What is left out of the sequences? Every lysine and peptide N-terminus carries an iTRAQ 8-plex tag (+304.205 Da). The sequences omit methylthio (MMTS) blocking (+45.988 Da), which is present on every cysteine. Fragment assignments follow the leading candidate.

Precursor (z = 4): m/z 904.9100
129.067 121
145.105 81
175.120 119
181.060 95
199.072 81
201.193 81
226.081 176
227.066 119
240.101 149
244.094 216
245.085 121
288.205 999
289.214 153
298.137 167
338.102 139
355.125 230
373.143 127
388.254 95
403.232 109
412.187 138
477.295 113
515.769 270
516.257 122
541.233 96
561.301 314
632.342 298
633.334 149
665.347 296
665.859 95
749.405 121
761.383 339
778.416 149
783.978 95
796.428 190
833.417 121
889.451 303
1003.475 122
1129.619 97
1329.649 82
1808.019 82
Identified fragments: 288.21 = y(2), 761.38 = y(7), 561.30 = y(5), 889.45 = y(9), 632.34 = y(6), 665.35 = b(10)^2, 515.77 = b(7)^2, 244.09 = internal EN, 796.43 = b(5), 778.42 = b(5)-H2O, 412.19 = internal PAEN, 1003.48 = y(10), 129.07 = internal GA, 749.41 = b(12)^2, 175.12 = y(1), 477.30 = b(2), 403.23 = y(3), 1129.62 = b(8)
Match: TAMSTPHVAEPAENEQDEQDENGAEASADLR
How sure: 90%
Chemical formula: C139[13C]7H230N43[15N]O61S
Theoretical neutral mass: 3615.6174 Da
Mass error: -1.8 ppm
Backbone bonds with an ion: 14 of 30
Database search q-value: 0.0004
Protein match: Moesin (MSN, P26038)
Protein positions: 465-495
Order not fixed by the main ion series: T1-A2, M3-T5, P6-H7, A9-E10, P11-A12, E13-E21, G23-A24, S27-A28

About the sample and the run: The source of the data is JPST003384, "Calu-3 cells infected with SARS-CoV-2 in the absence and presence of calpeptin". The analysed material came from Homo sapiens. The proteins underwent trypsin digestion. These spectra were measured on TripleTOF 5600.